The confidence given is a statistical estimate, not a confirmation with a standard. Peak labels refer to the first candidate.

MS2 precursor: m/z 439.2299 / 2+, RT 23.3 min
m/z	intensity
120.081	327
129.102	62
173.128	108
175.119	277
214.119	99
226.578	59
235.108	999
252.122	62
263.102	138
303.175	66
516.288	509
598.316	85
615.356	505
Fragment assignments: 175.12 y1+; 303.18 y2+; 516.29 y4+; 615.36 y5+; 263.10 b2+; 235.11 a2+; 214.12 internal VN; 120.08 imm. F
Putative IDs:
  DFVNVQR | firm, 98%
Theoretical neutral mass: 876.4454 Da
Error: -0.1 ppm
Cleavages seen: 4 of 6
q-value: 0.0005
Observed mass: 876.445 Da
Specificity: one end was not made by the enzyme

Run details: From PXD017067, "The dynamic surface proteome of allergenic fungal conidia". Experimental condition: material: resting conidia. Proteins were subjected to digestion with trypsin. Spectra were acquired on Q Exactive.